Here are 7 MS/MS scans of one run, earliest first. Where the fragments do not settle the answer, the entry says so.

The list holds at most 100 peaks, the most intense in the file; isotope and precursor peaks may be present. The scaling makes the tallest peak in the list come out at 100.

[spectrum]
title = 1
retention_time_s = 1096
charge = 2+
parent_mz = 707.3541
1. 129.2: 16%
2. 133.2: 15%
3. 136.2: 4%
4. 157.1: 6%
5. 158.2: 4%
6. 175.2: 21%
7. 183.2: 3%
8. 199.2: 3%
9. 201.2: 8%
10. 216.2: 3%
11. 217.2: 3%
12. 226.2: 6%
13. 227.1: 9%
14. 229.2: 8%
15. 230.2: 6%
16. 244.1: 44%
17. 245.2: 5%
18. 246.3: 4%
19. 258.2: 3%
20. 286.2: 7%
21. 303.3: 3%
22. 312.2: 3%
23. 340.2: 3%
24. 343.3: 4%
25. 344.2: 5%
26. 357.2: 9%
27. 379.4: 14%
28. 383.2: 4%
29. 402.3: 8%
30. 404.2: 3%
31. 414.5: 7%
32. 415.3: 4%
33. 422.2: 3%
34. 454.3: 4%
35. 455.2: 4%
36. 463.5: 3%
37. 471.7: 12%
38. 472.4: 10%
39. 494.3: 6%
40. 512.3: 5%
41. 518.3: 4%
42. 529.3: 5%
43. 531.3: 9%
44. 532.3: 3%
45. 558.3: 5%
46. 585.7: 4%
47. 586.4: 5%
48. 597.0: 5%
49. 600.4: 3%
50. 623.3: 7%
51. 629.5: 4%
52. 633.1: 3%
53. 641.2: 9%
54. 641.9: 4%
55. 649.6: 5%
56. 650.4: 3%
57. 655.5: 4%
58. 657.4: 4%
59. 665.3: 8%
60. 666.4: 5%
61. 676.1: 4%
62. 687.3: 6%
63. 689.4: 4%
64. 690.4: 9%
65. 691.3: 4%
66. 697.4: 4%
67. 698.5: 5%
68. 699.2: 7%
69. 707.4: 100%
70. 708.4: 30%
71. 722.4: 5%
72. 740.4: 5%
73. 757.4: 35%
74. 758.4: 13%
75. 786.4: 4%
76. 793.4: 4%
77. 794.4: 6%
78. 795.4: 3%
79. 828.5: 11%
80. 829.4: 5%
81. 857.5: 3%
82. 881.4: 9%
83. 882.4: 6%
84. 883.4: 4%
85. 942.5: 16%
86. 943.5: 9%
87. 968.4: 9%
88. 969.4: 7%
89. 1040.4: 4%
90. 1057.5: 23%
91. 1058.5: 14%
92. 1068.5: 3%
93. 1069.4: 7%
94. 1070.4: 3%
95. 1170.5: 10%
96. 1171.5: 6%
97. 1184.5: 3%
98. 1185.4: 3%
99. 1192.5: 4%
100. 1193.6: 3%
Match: unassigned
Neutral mass: 1412.694 Da

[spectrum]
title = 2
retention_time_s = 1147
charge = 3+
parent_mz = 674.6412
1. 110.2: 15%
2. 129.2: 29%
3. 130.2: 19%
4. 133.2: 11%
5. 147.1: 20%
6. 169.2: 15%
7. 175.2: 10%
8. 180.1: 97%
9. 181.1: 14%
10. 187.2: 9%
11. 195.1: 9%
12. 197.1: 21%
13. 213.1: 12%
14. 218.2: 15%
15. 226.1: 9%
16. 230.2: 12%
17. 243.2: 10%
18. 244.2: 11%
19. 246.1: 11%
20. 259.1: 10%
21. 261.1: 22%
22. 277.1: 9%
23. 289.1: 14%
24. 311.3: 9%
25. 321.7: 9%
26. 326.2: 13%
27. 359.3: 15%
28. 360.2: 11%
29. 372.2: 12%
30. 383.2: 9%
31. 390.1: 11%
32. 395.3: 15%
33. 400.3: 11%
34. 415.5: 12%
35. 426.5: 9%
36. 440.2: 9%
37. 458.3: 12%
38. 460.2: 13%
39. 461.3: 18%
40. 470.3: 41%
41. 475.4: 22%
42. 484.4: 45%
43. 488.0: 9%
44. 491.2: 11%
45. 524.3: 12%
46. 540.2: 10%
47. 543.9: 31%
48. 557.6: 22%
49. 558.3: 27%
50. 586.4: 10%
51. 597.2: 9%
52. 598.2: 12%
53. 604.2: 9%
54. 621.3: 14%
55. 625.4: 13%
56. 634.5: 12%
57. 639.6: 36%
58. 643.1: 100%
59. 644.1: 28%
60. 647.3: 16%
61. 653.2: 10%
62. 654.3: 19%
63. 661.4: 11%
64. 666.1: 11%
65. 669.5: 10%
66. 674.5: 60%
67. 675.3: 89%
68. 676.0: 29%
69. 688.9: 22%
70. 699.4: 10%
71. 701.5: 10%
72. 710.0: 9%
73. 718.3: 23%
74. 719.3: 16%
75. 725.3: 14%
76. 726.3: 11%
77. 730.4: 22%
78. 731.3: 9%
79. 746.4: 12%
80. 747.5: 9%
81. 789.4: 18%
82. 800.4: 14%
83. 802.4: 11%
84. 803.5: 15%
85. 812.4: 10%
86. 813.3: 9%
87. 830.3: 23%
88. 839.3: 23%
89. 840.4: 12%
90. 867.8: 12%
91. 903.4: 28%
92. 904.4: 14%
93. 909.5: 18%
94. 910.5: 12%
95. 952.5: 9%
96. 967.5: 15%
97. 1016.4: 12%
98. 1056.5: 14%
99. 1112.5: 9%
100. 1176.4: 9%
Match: LM[Oxidation]ETLNQC[Carbamidomethyl]INAGHEM[Oxidation]TK (0.99)
Modified residues: oxidation on M2, carbamidomethylation on C8 and oxidation on M15
Theoretical neutral mass: 2020.9016 Da
Backbone bonds with an ion: 11 of 16
Species: Escherichia coli
Neutral mass: 2020.902 Da
Peak annotations:
903.4,y8
718.3,y6 or b6
261.1,b2
147.1,y1
789.4,y7
110.2,imm. H
395.3,y3 or y7 2+
904.4,y8 M+1
230.2,y2-H2O
524.3,y4
1016.4,y9
390.1,b3
491.2,b4
661.4,y5
1176.4,y10
710.0,y12 2+
604.2,b5

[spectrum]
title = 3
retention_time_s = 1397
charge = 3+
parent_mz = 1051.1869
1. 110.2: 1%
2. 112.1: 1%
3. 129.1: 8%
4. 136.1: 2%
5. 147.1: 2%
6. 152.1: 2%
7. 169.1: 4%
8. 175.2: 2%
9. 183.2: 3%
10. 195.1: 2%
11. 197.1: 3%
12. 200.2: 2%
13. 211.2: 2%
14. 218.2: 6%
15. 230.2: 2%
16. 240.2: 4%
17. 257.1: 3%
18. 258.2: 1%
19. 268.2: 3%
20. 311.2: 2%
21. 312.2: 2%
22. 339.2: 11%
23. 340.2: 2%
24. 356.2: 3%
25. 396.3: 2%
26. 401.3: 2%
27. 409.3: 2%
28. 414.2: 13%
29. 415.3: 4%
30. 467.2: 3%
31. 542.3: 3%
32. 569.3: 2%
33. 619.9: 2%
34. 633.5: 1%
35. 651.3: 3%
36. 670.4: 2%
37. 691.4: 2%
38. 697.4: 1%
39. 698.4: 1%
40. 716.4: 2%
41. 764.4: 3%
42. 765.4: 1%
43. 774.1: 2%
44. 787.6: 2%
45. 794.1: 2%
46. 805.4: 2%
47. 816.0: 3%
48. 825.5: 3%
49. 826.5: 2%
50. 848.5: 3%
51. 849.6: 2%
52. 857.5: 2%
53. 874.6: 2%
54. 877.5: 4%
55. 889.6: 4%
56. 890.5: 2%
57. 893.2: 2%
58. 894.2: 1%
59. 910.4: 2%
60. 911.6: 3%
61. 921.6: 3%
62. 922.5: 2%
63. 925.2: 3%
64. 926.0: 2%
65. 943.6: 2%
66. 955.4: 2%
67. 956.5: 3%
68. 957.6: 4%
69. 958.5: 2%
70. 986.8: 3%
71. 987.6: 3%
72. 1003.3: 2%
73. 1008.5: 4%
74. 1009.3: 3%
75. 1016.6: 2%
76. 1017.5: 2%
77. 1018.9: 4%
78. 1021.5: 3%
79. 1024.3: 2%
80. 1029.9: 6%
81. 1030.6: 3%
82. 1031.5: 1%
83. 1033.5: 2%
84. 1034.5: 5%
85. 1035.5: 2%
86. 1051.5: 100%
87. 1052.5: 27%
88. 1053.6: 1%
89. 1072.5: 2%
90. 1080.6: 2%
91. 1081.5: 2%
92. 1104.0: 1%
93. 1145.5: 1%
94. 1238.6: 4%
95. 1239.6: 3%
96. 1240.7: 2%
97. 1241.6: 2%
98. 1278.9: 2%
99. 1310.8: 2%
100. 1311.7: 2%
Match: QVQQPVMDRYQQHGM[Oxidation]APLTQEQKPVAK (0.50); or QVQQPVM[Oxidation]DRYQQHGMAPLTQEQKPVAK (0.40)
Species: Escherichia coli
Neutral mass: 3150.539 Da
Peak annotations, assuming the first:
414.2,y4
339.2,b3-NH3
129.1,y1-H2O
218.2,y2
889.6,y16 2+
415.3,y4 M+1
957.6,b16 2+
1238.6,y11
542.3,y5
467.2,b4-NH3
848.5,b14 2+
1239.6,y11 M+1
356.2,b3
147.1,y1
670.4,y6
396.3,y4-H2O
136.1,imm. Y
910.4,y8-NH3
110.2,imm. H

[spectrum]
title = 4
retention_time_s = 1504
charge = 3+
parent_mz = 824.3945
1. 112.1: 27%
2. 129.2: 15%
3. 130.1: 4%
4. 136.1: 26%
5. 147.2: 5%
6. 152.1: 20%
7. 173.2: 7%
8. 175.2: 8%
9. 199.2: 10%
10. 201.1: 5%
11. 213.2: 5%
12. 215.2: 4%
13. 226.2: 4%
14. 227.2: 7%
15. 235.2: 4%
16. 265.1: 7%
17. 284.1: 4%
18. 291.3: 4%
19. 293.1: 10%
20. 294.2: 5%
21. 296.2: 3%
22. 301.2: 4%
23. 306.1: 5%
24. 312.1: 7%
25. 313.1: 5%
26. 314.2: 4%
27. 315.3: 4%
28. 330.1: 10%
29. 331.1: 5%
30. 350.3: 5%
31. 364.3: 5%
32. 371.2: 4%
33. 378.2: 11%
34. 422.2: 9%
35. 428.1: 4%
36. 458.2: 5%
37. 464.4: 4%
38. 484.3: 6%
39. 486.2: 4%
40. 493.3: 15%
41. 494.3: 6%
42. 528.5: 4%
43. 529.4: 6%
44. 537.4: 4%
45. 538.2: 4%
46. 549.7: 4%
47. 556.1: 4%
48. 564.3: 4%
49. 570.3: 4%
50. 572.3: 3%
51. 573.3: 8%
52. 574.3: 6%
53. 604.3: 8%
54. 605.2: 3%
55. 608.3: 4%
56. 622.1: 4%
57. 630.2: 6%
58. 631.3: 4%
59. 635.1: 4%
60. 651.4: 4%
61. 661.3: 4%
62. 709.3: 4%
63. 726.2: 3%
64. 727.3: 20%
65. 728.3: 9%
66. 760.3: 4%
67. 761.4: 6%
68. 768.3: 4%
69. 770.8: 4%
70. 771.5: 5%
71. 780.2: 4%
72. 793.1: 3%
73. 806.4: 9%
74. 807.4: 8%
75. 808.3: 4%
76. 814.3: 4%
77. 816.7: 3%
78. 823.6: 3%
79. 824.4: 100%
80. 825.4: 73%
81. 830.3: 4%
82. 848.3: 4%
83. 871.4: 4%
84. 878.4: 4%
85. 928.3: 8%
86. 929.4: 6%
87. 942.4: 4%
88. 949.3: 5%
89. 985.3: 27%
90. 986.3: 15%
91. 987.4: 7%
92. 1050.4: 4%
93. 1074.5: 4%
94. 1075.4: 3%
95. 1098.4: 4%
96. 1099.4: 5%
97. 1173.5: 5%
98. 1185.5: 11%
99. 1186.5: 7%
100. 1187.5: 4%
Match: LLKENNC[Carbamidomethyl]DSVISLGGGSPHDC[Carbamidomethyl]AK (0.99)
Modified residues: carbamidomethylation on C7 and carbamidomethylation on C21
Theoretical neutral mass: 2470.1581 Da
Backbone bonds with an ion: 14 of 22
Species: Escherichia coli
Neutral mass: 2470.162 Da
Peak annotations:
985.3,y10
727.3,y6
986.3,y10 M+1
129.2,y1-H2O
493.3,y4 or y10 2+
378.2,y3
1185.5,y12
199.2,a2
728.3,y6 M+1
928.3,y9
1186.5,y12 M+1
227.2,b2
929.4,y9 M+1
484.3,b4
630.2,y5
364.3,y6 2+
201.1,y2-NH3
147.2,y1
1173.5,b10
814.3,y7
1074.5,b9
549.7,y11 2+
1098.4,y11
871.4,y8
709.3,y6-H2O
1075.4,b9 M+1

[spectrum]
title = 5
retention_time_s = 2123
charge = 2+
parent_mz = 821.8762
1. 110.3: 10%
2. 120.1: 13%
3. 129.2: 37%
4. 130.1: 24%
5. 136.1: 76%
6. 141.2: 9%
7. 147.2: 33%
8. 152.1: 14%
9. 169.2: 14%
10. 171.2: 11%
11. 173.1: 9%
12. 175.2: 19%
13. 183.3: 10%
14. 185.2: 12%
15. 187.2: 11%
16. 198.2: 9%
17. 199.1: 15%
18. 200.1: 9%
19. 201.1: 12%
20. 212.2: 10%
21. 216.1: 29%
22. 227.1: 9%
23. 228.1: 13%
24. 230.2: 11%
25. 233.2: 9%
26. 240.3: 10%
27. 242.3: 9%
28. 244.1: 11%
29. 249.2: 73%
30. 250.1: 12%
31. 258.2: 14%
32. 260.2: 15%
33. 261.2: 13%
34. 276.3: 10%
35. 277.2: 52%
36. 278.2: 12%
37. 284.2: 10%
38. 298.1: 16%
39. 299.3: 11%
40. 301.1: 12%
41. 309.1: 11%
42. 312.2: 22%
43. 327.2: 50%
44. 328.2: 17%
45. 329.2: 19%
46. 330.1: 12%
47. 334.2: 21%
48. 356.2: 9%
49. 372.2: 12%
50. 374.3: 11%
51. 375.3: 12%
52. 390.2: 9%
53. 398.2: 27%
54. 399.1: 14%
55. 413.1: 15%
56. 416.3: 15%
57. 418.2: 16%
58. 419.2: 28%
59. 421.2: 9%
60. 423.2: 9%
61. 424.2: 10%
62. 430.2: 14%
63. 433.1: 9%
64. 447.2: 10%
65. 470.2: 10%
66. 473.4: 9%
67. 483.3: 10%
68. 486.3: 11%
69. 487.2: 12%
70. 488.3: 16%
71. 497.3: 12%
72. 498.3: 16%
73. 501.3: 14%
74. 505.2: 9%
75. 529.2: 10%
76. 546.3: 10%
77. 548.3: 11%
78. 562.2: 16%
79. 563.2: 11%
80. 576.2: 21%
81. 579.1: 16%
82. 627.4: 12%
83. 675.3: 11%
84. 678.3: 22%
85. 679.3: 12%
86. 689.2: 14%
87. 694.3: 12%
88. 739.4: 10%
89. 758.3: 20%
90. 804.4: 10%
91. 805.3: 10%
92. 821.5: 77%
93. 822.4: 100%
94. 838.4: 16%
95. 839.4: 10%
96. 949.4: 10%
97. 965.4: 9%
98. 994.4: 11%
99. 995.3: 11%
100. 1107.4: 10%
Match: none found
Neutral mass: 1641.738 Da

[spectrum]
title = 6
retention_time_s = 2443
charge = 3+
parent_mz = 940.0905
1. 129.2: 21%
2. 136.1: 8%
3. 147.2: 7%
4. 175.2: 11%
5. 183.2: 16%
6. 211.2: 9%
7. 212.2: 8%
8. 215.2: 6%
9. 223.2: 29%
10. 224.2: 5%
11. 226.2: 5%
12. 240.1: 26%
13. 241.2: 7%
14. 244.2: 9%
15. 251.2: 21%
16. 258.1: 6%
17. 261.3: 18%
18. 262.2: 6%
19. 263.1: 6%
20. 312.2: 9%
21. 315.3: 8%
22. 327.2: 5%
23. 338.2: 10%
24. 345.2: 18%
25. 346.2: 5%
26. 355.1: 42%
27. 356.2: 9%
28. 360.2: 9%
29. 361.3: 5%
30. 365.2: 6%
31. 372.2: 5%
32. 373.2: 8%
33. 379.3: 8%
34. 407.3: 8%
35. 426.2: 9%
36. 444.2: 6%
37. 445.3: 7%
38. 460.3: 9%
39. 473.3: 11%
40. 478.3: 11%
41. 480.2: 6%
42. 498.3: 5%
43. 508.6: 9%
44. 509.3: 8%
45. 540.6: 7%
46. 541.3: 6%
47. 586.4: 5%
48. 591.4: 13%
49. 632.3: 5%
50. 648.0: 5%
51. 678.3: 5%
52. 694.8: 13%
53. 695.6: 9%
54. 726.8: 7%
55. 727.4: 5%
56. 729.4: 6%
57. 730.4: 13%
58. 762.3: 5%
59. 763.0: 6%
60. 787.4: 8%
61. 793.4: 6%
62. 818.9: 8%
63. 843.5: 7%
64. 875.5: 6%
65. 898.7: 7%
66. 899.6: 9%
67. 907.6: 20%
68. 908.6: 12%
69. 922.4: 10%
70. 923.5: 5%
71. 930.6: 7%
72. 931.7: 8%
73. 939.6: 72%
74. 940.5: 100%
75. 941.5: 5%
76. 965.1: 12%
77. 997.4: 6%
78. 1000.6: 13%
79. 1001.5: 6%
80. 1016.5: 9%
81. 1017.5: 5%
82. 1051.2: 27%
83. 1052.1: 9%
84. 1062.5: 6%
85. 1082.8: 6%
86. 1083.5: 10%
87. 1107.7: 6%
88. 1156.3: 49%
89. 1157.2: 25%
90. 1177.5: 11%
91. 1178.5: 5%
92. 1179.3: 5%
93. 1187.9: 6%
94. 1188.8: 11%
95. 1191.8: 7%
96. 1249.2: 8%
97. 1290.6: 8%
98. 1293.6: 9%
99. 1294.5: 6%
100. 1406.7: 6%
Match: EQDAPITADQLLAPC[Carbamidomethyl]DGERTEEGM[Oxidation]R (0.99)
Modified residues: carbamidomethylation on C15 and oxidation on M24
Theoretical neutral mass: 2817.2545 Da
Backbone bonds with an ion: 13 of 24
Species: Escherichia coli
Neutral mass: 2817.250 Da
Peak annotations:
1156.3,b21 2+
355.1,b3-H2O
240.1,b2-H2O
345.2,a3
175.2,y1
1177.5,y10-H2O
426.2,b4-H2O
356.2,b3-H2O M+1
379.3,y3
818.9,y14 2+
373.2,b3
1249.2,b23 2+
726.8,y12 2+
898.7,b17 2+
1062.5,y9-H2O
258.1,b2
541.3,b5
444.2,b4
875.5,y15 2+
762.3,y13 2+

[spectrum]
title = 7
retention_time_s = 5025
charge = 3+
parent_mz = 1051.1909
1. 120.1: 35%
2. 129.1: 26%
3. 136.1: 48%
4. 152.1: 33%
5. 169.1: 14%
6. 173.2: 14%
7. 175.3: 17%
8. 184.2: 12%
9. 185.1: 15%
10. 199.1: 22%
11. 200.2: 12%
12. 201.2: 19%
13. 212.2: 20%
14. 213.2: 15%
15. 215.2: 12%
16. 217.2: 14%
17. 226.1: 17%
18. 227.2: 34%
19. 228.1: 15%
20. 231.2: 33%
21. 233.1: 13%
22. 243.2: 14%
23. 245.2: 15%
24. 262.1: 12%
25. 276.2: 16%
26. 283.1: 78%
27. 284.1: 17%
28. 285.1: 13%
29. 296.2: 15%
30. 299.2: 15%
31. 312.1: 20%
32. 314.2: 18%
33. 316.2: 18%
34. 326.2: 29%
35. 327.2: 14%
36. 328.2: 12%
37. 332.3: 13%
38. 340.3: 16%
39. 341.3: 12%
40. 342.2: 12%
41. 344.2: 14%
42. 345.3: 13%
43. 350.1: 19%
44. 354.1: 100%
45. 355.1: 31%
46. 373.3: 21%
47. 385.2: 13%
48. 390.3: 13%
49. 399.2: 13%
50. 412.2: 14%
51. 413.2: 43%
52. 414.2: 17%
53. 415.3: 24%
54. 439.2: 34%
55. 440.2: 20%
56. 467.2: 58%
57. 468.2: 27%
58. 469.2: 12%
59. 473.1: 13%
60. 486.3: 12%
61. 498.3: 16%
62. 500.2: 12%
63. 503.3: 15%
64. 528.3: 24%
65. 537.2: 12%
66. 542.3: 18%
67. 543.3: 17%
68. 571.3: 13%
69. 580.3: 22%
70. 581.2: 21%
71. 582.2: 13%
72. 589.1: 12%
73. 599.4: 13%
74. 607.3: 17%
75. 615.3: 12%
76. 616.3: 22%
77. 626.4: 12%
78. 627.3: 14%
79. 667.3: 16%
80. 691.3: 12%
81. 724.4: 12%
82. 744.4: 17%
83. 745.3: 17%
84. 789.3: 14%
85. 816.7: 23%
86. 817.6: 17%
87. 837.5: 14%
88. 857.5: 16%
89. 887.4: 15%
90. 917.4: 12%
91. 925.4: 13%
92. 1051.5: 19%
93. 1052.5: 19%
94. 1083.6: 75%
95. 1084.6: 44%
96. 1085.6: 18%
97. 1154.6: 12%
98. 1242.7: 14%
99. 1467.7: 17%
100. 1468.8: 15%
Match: [Gln->pyro-Glu]-QGNAILSGLSDM[Oxidation]IPNSSPESAPEIQLLQSR (0.99)
Modified residues: cyclisation to pyroglutamate on the N-terminus and oxidation on M12
Theoretical neutral mass: 3150.5503 Da
Backbone bonds with an ion: 17 of 29
Species: Escherichia coli
Neutral mass: 3150.551 Da
Peak annotations:
354.1,b4
283.1,b3
1083.6,y9
467.2,b5
1084.6,y9 M+1
439.2,a5
152.1,b2-NH3
355.1,b4 M+1
616.3,y5
580.3,b6
542.3,y9 2+
1467.7,y13
744.4,y6
667.3,b7
857.5,y7
503.3,y4
1468.8,y13 M+1
169.1,b2
837.5,b9
390.3,y3
599.4,y5-NH3
1154.6,y10
724.4,b8
262.1,y2

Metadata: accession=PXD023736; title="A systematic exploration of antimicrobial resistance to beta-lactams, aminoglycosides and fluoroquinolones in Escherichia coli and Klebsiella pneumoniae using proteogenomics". In terms of species, the sample is from Escherichia coli. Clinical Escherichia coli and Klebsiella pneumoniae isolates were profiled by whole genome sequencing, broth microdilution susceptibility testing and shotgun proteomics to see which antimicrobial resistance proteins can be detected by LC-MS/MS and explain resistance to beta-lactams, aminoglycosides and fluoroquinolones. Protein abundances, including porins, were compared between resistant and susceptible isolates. Sample conditions: material: cell pellet; medium: Mueller-Hinton II broth; time: overnight culture. The proteins were cleaved with trypsin. Instrument used: Orbitrap Fusion Lumos. Fragmentation used: HCD. MS2 resolution: low (0.5 m/z tolerance).